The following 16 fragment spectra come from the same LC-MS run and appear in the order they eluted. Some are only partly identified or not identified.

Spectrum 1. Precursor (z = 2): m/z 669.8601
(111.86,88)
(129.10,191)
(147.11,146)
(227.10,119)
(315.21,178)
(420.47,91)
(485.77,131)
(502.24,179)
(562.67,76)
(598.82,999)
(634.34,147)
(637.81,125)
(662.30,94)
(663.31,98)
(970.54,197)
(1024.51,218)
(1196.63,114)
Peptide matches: {"AAPEPTRAETPAK": "90%"}
Modifications: none
Intensity explained: 76%
Protein match: N-acetylmuramoyl-L-alanine amidase (C3Y92_01470, A0A4P6HXJ6)
Peak assignments:
* 129.10 = y1-H2O
* 147.11 = y1
* 227.10 = PE internal
* 315.21 = y3
* 485.77 = y9^2+
* 598.82 = y11^2+
* 634.34 = y12^2+
* 970.54 = y9
* 1024.51 = b10
* 1196.63 = y11

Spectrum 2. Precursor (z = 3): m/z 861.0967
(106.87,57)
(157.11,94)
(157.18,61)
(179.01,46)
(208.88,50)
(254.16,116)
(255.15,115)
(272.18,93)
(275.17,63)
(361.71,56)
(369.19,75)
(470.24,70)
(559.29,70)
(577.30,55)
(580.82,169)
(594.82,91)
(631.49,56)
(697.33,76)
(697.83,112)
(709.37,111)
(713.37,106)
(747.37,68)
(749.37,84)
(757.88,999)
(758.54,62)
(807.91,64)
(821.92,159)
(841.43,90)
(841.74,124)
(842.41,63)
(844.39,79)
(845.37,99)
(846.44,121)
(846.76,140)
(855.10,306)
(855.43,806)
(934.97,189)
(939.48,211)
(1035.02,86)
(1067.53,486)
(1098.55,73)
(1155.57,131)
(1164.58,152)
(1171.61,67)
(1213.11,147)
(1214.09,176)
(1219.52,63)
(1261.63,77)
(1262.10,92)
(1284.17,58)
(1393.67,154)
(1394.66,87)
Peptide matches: {"RPGRPTGPGGPSAPGGDGAPEAQQNPR": "90%"}
Modifications: none
Intensity explained: 71%
Protein match: PSP1 C-terminal domain-containing protein (C3Y92_16450, A0A4P6HPN9)
Peak assignments:
* 157.11 = y1-H2O
* 254.16 = b2
* 255.15 = y2-NH3
* 272.18 = y2
* 361.71 = b7^2+
* 369.19 = y3-NH3
* 470.24 = y8^2+
* 559.29 = b12^2+
* 594.82 = b13^2+
* 697.33 = y14^2+
* 697.83 = y14^2+ M+1
* 713.37 = y6
* 749.37 = b17-NH3^2+
* 757.88 = b17^2+
* 821.92 = b19^2+
* 842.41 = y7
* 844.39 = y18-H2O^2+
* 855.10 = prec-H2O^3+
* 855.43 = prec-NH3^3+
* 934.97 = b21^2+
* 939.48 = y8
* 1067.53 = y10
* 1098.55 = b24^2+
* 1155.57 = b25^2+
* 1164.58 = y25^2+
* 1171.61 = b13-NH3
* 1213.11 = y26^2+
* 1393.67 = y14

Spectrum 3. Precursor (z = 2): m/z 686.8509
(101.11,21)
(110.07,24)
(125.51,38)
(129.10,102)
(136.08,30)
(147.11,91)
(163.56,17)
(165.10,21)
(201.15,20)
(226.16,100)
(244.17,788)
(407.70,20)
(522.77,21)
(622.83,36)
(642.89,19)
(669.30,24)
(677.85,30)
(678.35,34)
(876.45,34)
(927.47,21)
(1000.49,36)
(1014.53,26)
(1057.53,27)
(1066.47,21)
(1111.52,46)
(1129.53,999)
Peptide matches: {"EGGPRPGYLSDPK": "90%"}
Modifications: none
Intensity explained: 85%
Protein match: Ribosomal methyltransferase (C3Y92_08205, A0A4P6HJ50)
Peak assignments:
* 101.11 = imm(K)
* 129.10 = y1-H2O
* 136.08 = imm(Y)
* 147.11 = y1
* 226.16 = y2-H2O
* 244.17 = y2
* 407.70 = b8^2+
* 876.45 = y8
* 927.47 = b9
* 1111.52 = b11-H2O
* 1129.53 = b11

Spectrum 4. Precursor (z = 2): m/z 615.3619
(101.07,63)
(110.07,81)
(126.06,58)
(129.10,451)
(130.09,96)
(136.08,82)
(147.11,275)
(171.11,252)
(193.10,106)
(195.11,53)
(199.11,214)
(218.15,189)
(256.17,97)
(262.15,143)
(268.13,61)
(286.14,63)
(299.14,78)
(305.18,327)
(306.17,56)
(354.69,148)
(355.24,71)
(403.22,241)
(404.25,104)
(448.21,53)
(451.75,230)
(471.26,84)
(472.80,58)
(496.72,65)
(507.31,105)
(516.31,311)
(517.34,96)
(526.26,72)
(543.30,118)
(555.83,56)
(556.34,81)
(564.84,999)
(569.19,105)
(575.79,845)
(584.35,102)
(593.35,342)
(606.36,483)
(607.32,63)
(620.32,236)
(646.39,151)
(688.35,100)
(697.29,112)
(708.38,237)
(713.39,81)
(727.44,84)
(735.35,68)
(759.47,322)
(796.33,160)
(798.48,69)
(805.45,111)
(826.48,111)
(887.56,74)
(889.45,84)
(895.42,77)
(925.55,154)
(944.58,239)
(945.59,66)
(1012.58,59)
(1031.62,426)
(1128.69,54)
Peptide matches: {"TPSGKIEIVSAK": "99%"}
Modifications: none
Intensity explained: 57%
Protein match: Thiosulfate reductase (C3Y92_16355, A0A4P6HN92)
Peak assignments:
* 129.10 = y1-H2O
* 130.09 = y1-NH3
* 147.11 = y1
* 171.11 = a2
* 199.11 = b2
* 218.15 = y2
* 268.13 = b3-H2O
* 286.14 = b3
* 305.18 = y3
* 404.25 = y4
* 471.26 = b5
* 472.80 = y9^2+
* 507.31 = y10-H2O^2+
* 516.31 = y10^2+
* 517.34 = y5
* 555.83 = y11-H2O^2+
* 564.84 = y11^2+
* 584.35 = b6
* 606.36 = prec-H2O^2+
* 646.39 = y6
* 713.39 = b7
* 759.47 = y7
* 798.48 = a8
* 826.48 = b8
* 887.56 = y8
* 925.55 = b9
* 944.58 = y9
* 1012.58 = b10
* 1031.62 = y10
* 1128.69 = y11

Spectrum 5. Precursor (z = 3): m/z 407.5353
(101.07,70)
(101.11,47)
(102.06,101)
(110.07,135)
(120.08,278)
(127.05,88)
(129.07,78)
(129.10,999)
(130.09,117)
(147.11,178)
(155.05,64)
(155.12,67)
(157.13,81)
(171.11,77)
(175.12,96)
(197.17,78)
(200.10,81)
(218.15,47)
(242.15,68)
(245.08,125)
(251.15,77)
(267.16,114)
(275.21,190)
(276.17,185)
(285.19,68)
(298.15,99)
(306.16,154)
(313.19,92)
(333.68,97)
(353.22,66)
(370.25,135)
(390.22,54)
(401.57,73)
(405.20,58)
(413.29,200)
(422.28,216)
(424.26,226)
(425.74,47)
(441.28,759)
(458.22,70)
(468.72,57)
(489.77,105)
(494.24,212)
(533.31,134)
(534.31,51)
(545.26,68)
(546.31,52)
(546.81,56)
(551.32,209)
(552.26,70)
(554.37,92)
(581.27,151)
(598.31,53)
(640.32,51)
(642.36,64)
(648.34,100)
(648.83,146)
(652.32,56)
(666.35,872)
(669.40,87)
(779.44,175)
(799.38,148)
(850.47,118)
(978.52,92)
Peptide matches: {"GNLHFASSTMR": "99%"}
Modifications: none
Intensity explained: 17%
Protein match: GTPase Obg (obg, A0A4P6HJ29)
Peak assignments:
* 110.07 = imm(H)
* 120.08 = imm(F)
* 155.05 = b2-NH3
* 175.12 = y1
* 306.16 = y2
* 458.22 = b9^2+
* 468.72 = y8^2+
* 494.24 = y4
* 552.26 = b5-NH3
* 581.27 = y5
* 640.32 = b6
* 652.32 = y6
* 799.38 = y7

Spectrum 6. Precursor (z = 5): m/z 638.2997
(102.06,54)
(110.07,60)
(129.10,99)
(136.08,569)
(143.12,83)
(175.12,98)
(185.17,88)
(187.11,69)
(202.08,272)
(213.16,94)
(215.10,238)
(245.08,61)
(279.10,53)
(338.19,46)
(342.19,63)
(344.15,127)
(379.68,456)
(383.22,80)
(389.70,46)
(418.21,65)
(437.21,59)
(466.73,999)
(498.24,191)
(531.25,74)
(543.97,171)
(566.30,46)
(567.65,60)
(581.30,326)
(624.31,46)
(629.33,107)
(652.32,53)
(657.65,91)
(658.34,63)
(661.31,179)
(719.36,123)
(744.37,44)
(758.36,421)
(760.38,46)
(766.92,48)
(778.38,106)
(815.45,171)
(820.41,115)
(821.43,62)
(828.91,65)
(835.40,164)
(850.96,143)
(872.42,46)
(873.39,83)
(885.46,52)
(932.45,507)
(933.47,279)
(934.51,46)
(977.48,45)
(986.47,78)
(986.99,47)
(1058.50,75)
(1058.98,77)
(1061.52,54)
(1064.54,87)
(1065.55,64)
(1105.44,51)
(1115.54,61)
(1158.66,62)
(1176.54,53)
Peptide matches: {"SNLGLTHHMFGRDHAGVGTYYDPYDAHR": "90%"}
Modifications: none
Intensity explained: 29%
Peak assignments:
* 110.07 = imm(H)
* 136.08 = imm(Y)
* 175.12 = y1
* 202.08 = b2
* 379.68 = y6^2+
* 383.22 = y3
* 498.24 = y4
* 661.31 = y5
* 758.36 = y6
* 873.39 = y7
* 986.47 = b19-NH3^2+
Looks chimeric with: VDEPGPDDLYR (2+), giving b2 215.10, b3 344.15, y6 778.38, y7 835.40, y8 932.45

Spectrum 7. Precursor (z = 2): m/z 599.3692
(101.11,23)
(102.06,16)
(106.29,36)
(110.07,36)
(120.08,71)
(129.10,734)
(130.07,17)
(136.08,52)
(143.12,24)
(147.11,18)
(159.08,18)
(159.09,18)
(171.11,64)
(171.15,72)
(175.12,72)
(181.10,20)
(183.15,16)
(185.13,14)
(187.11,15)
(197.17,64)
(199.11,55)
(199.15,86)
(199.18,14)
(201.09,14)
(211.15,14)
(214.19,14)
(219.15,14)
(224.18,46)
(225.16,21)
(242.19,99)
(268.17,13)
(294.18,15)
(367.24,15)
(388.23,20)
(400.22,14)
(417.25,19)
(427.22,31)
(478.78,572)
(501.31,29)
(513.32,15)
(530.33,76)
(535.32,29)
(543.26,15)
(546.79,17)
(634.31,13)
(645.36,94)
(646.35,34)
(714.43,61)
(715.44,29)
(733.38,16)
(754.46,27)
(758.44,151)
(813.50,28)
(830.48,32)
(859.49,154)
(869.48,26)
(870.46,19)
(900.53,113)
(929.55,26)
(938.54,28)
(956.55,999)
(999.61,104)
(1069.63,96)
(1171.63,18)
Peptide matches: {"KLPTLDILER": "99%"}
Modifications: none
Intensity explained: 58%
Protein match: DEAD/DEAH box helicase (C3Y92_19795, A0A4P6I5J6)
Peak assignments:
* 101.11 = a1
* 102.06 = imm(E)
* 171.11 = PT-CO internal
* 175.12 = y1
* 181.10 = PT-H2O internal
* 183.15 = LP-CO internal
* 199.11 = PT internal
* 211.15 = LP internal
* 214.19 = a2
* 224.18 = b2-H2O
* 225.16 = b2-NH3
* 242.19 = b2
* 400.22 = y3-NH3
* 417.25 = y3
* 427.22 = PTLD internal
* 478.78 = y8^2+
* 530.33 = y4
* 535.32 = y9^2+
* 645.36 = y5
* 758.44 = y6
* 859.49 = y7
* 938.54 = y8-H2O
* 956.55 = y8
* 1069.63 = y9
Looks chimeric with: VVVSVNVIGGVR (2+), giving b2 199.15, y4 388.23, y5 501.31, y7 714.43, y8 813.50, y9 900.53, y10 999.61

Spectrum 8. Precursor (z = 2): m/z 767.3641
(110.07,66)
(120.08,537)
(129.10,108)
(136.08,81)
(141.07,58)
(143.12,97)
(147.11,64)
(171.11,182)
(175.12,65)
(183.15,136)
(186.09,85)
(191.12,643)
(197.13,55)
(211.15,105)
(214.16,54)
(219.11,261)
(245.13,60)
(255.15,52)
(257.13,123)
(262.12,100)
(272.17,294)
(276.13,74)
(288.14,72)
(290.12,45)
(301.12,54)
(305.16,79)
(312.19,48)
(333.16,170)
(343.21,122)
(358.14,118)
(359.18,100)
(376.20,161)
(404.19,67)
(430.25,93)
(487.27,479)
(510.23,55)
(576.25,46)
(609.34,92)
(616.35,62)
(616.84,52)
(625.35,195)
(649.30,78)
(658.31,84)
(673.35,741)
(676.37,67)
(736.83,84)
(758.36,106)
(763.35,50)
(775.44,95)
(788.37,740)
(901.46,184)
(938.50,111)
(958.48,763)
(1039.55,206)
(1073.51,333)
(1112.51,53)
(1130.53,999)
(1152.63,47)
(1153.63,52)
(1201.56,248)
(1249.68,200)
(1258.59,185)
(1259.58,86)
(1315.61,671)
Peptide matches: {"AFGGAGDGLDWGSAPR": "99%"}
Modifications: none
Intensity explained: 73%
Protein match: L-glutamate gamma-semialdehyde dehydrogenase (C3Y92_01280, A0A4V0YQD7)
Peak assignments:
* 120.08 = imm(F)
* 175.12 = y1
* 186.09 = GGA internal
* 191.12 = a2
* 219.11 = b2
* 255.15 = y2-NH3
* 262.12 = FGG internal
* 272.17 = y2
* 301.12 = GAGD internal
* 305.16 = a4
* 333.16 = b4
* 343.21 = y3
* 376.20 = a5
* 404.19 = b5
* 430.25 = y4
* 487.27 = y5
* 576.25 = b7
* 649.30 = y14-H2O^2+
* 658.31 = y14^2+
* 673.35 = y6
* 758.36 = prec-H2O^2+
* 788.37 = y7
* 901.46 = y8
* 958.48 = y9
* 1073.51 = y10
* 1112.51 = y11-H2O
* 1130.53 = y11
* 1201.56 = y12
* 1258.59 = y13
* 1315.61 = y14
Looks chimeric with: AVLPLTYVNSSAAVK (2+), giving y1 147.11, b2 171.11, y7 676.37, y8 775.44, y9 938.50, y10 1039.55, y11 1152.63, y12 1249.68

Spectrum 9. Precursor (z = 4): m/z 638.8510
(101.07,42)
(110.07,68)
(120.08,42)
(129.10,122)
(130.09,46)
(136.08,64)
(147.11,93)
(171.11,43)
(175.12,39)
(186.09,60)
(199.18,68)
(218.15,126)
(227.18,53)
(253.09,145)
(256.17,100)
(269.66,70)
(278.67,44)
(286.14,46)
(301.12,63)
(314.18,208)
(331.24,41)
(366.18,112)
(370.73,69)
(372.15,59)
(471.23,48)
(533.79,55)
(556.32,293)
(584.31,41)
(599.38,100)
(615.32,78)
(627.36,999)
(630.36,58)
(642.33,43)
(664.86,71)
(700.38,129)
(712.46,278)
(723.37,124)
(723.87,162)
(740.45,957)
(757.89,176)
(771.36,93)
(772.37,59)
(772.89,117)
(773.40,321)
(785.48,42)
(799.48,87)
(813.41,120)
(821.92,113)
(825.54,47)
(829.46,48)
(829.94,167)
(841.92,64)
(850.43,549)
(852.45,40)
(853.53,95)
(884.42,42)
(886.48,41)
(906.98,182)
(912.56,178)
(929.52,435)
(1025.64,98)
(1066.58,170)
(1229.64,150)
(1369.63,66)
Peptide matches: {"RAGVTAAIIGQDAVYHPQLMEIAK": "99%"}
Modifications: none
Intensity explained: 71%
Protein match: Branched-chain amino acid ABC transporter substrate-binding protein (C3Y92_19645, A0A4P6HPU2)
Peak assignments:
* 101.07 = imm(Q)
* 110.07 = imm(H)
* 129.10 = y1-H2O
* 130.09 = y1-NH3
* 136.08 = imm(Y)
* 147.11 = y1
* 171.11 = IG internal
* 186.09 = GQ internal
* 199.18 = II-CO internal
* 218.15 = y2
* 227.18 = II internal
* 256.17 = AAI internal
* 269.66 = b6-H2O^2+
* 278.67 = b6^2+
* 286.14 = DAV internal
* 301.12 = GQD internal
* 314.18 = b7^2+
* 331.24 = y3
* 370.73 = b8^2+
* 372.15 = GQDA internal
* 533.79 = y9^2+
* 556.32 = b6
* 615.32 = y10^2+
* 627.36 = b7
* 664.86 = y11^2+
* 700.38 = y12^2+
* 740.45 = b8
* 757.89 = y13^2+
* 813.41 = y14-NH3^2+
* 821.92 = y14^2+
* 825.54 = a9
* 841.92 = y15-NH3^2+
* 850.43 = y15^2+
* 852.45 = b17-NH3^2+
* 853.53 = b9
* 906.98 = y16^2+
* 929.52 = y8
* 1066.58 = y9
* 1229.64 = y10
Looks chimeric with: DHILTLLEAPR (2+), giving y1 175.12, b2 253.09, b3 366.18, y7 799.48, y8 912.56, y9 1025.64

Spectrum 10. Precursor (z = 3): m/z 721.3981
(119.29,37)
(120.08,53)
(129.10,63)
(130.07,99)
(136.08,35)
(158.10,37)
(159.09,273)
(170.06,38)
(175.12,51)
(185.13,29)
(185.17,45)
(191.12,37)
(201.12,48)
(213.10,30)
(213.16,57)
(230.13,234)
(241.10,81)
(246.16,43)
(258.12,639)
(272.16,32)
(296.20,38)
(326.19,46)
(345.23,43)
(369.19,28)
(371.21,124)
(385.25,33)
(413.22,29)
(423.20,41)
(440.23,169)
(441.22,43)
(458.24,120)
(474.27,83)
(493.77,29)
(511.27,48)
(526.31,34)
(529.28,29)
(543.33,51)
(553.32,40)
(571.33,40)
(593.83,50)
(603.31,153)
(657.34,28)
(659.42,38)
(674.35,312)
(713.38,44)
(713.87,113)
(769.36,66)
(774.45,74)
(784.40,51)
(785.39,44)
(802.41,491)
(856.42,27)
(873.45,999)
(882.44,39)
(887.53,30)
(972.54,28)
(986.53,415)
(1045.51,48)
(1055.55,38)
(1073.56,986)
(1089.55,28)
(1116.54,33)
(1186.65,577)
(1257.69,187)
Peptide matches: {"AFGVEVKGDSVWLDGVLSRK": "90%"}
Modifications: none
Intensity explained: 18%
Protein match: inorganic diphosphatase (C3Y92_11915, A0A4P6HRG7)
Peak assignments:
* 120.08 = imm(F)
* 129.10 = y1-H2O
* 159.09 = imm(W)
* 191.12 = a2
* 258.12 = b3-H2O
* 603.31 = b6
* 659.42 = y6
* 774.45 = y7
* 887.53 = y8
* 972.54 = y18^2+
* 1089.55 = b11
Looks chimeric with: WALSLAQAEEVAR (2+), giving y1 175.12, y2 246.16, y3 345.23, b3 371.21, b4 458.24, y4 474.27, b5 571.33, y6 674.35, y7 802.41, y8 873.45, y9 986.53, y10 1073.56, y11 1186.65, y12 1257.69

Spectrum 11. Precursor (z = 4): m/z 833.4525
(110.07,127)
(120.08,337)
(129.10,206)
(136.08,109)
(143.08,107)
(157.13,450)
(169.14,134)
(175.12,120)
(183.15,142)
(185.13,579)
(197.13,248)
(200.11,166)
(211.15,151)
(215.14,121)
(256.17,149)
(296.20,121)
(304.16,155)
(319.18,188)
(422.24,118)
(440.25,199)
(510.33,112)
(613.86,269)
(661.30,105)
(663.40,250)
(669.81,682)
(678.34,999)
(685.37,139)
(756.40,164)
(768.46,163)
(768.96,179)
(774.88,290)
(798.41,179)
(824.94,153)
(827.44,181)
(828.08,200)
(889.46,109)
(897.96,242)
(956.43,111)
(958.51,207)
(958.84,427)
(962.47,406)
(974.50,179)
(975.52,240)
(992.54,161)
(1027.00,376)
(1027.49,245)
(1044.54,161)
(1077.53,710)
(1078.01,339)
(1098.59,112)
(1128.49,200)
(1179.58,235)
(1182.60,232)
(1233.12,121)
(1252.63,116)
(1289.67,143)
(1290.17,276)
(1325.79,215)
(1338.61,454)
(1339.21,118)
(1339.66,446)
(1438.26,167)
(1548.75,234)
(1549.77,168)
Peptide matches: {"LAATTPVVITPTRPAGHVPLPLGDYDPGYWR": "90%"}
Modifications: none
Intensity explained: 43%
Protein match: Pyruvate formate lyase-activating protein (C3Y92_14165, A0A4P6HNS1)
Peak assignments:
* 110.07 = imm(H)
* 136.08 = imm(Y)
* 157.13 = a2
* 175.12 = y1
* 185.13 = b2
* 256.17 = b3
* 296.20 = PVV internal
* 440.25 = b5-H2O
* 510.33 = PVVIT internal
* 661.30 = y11-NH3^2+
* 669.81 = y11^2+
* 678.34 = y5
* 774.88 = y13^2+
* 956.43 = y7
* 958.51 = y26^3+
* 958.84 = y26^3+ M+1
* 1128.49 = y9
* 1182.60 = y21^2+
* 1233.12 = y22^2+
* 1289.67 = y23^2+
* 1290.17 = y23^2+ M+1
* 1338.61 = y11
* 1339.21 = y24^2+
* 1548.75 = y13

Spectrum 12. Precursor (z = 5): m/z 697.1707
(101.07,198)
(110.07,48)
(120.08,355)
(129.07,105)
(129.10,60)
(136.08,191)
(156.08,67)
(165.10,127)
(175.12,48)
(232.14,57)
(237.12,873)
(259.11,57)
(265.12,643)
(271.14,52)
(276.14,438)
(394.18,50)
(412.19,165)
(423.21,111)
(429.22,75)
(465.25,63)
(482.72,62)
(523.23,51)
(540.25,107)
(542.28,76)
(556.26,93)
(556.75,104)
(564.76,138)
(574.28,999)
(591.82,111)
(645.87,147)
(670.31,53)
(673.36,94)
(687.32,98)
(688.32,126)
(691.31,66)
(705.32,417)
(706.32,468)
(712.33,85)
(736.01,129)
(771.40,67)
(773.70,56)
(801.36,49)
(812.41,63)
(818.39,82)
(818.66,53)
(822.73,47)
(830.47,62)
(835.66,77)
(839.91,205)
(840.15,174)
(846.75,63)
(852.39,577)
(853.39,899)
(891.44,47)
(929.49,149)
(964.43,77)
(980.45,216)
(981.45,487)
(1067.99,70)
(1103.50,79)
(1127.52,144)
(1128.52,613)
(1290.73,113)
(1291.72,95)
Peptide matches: {"KLRADDMVPGVYYDAQGVNVPVMVEHLPLQK": "60%"}
Peak assignments:
* 101.07 = imm(Q)
* 110.07 = imm(H)
* 129.10 = y1-H2O
* 136.08 = imm(Y)
* 465.25 = b8^2+
* 542.28 = b10^2+
* 591.82 = b11^2+
* 645.87 = y11^2+
* 673.36 = b12^2+
* 812.41 = b14^2+
* 830.47 = y15^2+
* 929.49 = b8
* 1290.73 = y11
Looks chimeric with: TYFQFMPNMGR (2+), giving y1 175.12, y2 232.14, b2 265.12, b3 412.19, b4 540.25, y5 574.28, b5 687.32, y6 705.32, y7 852.39, y8 980.45, y9 1127.52

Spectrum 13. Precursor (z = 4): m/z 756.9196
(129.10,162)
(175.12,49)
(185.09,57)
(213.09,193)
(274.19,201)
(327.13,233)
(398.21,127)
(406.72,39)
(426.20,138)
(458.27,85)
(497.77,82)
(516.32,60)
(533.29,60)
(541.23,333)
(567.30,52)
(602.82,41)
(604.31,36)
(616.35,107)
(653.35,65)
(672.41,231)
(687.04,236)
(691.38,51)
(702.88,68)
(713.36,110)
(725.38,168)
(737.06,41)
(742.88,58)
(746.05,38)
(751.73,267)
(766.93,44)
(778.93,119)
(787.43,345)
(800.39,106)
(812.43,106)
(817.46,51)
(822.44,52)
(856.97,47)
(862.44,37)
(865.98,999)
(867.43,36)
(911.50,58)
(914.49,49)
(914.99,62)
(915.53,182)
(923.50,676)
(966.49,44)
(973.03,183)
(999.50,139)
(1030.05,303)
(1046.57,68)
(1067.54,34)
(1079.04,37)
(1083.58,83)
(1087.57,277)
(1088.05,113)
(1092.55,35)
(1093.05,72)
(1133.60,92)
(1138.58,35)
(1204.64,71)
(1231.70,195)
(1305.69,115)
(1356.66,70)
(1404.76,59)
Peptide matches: {"AREAGIDVVTALNASPDIPGFMGAKPIVSK": "90%"}
Modifications: none
Intensity explained: 17%
Protein match: Pyridine nucleotide-disulfide oxidoreductase (C3Y92_12115, A0A4P6HL50)
Peak assignments:
* 129.10 = y1-H2O
* 398.21 = b8-NH3^2+
* 406.72 = b8^2+
* 497.77 = b10-H2O^2+
* 533.29 = b11-H2O^2+
* 616.35 = y12^2+
* 691.38 = b14^2+
* 713.36 = b7
* 778.93 = y15^2+
* 812.43 = b8
* 822.44 = y16^2+
* 911.50 = b9
* 914.99 = y18^2+
* 1083.58 = b11
* 1231.70 = y12

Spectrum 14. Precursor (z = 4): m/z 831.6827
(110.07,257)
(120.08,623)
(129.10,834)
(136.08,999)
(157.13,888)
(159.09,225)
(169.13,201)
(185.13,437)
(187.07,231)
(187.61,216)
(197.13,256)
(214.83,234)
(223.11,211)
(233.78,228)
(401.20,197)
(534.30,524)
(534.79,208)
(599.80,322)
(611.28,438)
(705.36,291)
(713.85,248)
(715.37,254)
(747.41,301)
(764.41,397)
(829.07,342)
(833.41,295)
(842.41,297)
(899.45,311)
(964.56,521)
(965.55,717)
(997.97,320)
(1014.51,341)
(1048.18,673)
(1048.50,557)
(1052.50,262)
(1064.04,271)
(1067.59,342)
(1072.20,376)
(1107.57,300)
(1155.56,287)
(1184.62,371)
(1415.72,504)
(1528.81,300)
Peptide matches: {"GKHVTVQEGDFVEAGELLTEGYPELHDILK": "60%"}
Peak assignments:
* 110.07 = imm(H)
* 120.08 = imm(F)
* 129.10 = y1-H2O
* 136.08 = imm(Y)
* 401.20 = LTEG internal
* 599.80 = b11^2+
* 705.36 = PELHDI internal
* 713.85 = b13^2+
* 764.41 = y13^2+
* 833.41 = b16-H2O^2+
* 842.41 = b16^2+
* 964.56 = y8
* 1184.62 = y10

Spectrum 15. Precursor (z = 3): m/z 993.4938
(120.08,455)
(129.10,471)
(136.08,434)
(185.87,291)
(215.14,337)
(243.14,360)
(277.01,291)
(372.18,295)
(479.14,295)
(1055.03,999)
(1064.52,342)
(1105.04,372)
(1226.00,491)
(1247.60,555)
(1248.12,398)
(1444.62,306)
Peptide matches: {"LEELGNDVPEQEHVQDAVELVLMESR": "60%"}
Peak assignments:
* 215.14 = a2
* 243.14 = b2
* 372.18 = b3
* 1055.03 = y18^2+
* 1247.60 = y22^2+

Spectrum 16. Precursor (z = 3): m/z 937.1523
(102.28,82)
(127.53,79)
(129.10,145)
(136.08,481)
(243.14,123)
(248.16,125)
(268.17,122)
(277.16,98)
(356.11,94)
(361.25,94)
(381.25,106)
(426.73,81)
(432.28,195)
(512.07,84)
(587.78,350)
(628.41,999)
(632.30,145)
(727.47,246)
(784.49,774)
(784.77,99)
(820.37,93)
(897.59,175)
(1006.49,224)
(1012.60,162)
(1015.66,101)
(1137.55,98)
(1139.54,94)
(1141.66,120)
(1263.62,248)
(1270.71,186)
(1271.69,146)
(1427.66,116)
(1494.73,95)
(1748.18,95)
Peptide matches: {"WYGQGEVLSTAAYIEEDLGVPVALTK": "90%"}
Modifications: none
Intensity explained: 69%
Protein match: Pyruvate carboxylase (C3Y92_12890, A0A4P6HN69)
Peak assignments:
* 129.10 = y1-H2O
* 136.08 = imm(Y)
* 243.14 = IE internal
* 248.16 = y2
* 268.17 = PVA internal
* 277.16 = YI internal
* 361.25 = y3
* 381.25 = PVAL internal
* 432.28 = y4
* 628.41 = y6
* 727.47 = y7
* 784.49 = y8
* 820.37 = b7
* 897.59 = y9
* 1012.60 = y10
* 1141.66 = y11
* 1263.62 = b12
* 1270.71 = y12

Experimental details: Experimental condition: material: cells; genotype: wild type; treatment: electron donor: methanol; dose: 20 mM; medium: sulfate basal medium with cobalt and vitamin B12; time: mid-exponential phase. The digest was prepared with trypsin. Peptides were fragmented with HCD and the spectra were recorded on Orbitrap Exploris 480.